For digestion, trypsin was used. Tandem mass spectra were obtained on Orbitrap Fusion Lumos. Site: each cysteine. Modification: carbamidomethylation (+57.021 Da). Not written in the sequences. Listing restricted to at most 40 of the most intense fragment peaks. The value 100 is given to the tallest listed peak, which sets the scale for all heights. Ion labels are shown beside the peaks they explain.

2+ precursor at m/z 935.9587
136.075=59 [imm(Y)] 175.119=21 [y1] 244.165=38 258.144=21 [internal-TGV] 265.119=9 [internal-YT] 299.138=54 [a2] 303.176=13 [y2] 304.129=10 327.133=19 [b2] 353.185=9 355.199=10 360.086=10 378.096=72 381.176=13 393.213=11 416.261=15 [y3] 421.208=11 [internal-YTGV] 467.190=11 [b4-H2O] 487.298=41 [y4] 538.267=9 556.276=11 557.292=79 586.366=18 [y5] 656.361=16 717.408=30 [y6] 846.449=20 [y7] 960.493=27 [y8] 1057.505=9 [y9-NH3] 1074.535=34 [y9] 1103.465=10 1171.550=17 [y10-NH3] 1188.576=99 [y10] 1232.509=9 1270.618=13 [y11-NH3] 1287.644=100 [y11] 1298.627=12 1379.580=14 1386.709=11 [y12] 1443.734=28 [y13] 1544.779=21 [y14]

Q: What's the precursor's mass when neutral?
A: A neutral mass of 1869.903 Da follows from (m/z − 1.00728) × 2.

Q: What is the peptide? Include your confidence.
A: YYTGVVNNNEMVALQR (99%)

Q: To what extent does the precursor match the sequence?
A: Theoretical m/z = 935.9594, thus error = -0.8 ppm.

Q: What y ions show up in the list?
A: y1, y2, y3, y4, y5, y6, y7, y8, y9, y10, y11, y12, y13 and y14.

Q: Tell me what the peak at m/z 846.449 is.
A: m/z: 846.449 | Ion: y7 | Description: the last 7 residues (EMVALQR), charge 1+